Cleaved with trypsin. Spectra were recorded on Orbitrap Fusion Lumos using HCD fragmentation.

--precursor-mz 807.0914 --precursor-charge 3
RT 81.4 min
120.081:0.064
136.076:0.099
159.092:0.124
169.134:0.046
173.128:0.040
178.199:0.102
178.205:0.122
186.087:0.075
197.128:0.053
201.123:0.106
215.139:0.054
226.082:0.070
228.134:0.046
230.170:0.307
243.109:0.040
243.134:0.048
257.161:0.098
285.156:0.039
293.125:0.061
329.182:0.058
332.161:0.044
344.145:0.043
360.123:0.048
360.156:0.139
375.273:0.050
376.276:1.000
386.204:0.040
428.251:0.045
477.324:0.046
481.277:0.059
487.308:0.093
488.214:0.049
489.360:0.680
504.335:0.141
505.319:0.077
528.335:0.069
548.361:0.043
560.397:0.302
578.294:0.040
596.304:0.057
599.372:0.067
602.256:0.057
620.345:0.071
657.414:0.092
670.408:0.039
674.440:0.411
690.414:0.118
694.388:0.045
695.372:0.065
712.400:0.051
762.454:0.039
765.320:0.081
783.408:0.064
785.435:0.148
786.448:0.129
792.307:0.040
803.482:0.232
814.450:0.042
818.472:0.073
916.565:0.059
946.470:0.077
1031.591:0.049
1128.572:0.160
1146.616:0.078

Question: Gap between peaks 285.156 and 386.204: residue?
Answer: Between the peaks lies a gap of 101.048, matching threonine (T), for which the residue mass is 101.048.

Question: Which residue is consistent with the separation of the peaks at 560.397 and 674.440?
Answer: Delta = 114.043; match: asparagine (N) (residue mass 114.043).

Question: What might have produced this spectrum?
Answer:
  GAGVTLNVLEM[Oxidation]TADDLENALK[TMT6plex] - 0.99

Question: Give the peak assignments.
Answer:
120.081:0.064 [n/a]
136.076:0.099 [n/a]
159.092:0.124 [n/a]
169.134:0.046 [n/a]
173.128:0.040 [internal VT-CO]
178.199:0.102 [n/a]
178.205:0.122 [n/a]
186.087:0.075 [b3]
197.128:0.053 [internal TL-H2O]
201.123:0.106 [internal VT]
215.139:0.054 [internal TL]
226.082:0.070 [n/a]
228.134:0.046 [internal LN]
230.170:0.307 [whole tag]
243.109:0.040 [n/a]
243.134:0.048 [internal LE]
257.161:0.098 [a4]
285.156:0.039 [b4]
293.125:0.061 [n/a]
329.182:0.058 [internal TLN]
332.161:0.044 [n/a]
344.145:0.043 [internal DDL]
360.123:0.048 [n/a]
360.156:0.139 [n/a]
375.273:0.050 [n/a]
376.276:1.000 [y1]
386.204:0.040 [b5]
428.251:0.045 [internal VTLN]
477.324:0.046 [n/a]
481.277:0.059 [b6-H2O]
487.308:0.093 [n/a]
488.214:0.049 [n/a]
489.360:0.680 [y2]
504.335:0.141 [n/a]
505.319:0.077 [n/a]
528.335:0.069 [n/a]
548.361:0.043 [n/a]
560.397:0.302 [y3]
578.294:0.040 [n/a]
596.304:0.057 [b7-NH3]
599.372:0.067 [n/a]
602.256:0.057 [n/a]
620.345:0.071 [n/a]
657.414:0.092 [y4-NH3]
670.408:0.039 [n/a]
674.440:0.411 [y4]
690.414:0.118 [n/a]
694.388:0.045 [b8-H2O]
695.372:0.065 [b8-NH3]
712.400:0.051 [b8]
762.454:0.039 [n/a]
765.320:0.081 [n/a]
783.408:0.064 [n/a]
785.435:0.148 [n/a]
786.448:0.129 [y5-NH3]
792.307:0.040 [n/a]
803.482:0.232 [y5]
814.450:0.042 [n/a]
818.472:0.073 [n/a]
916.565:0.059 [y6]
946.470:0.077 [n/a]
1031.591:0.049 [y7]
1128.572:0.160 [n/a]
1146.616:0.078 [y8]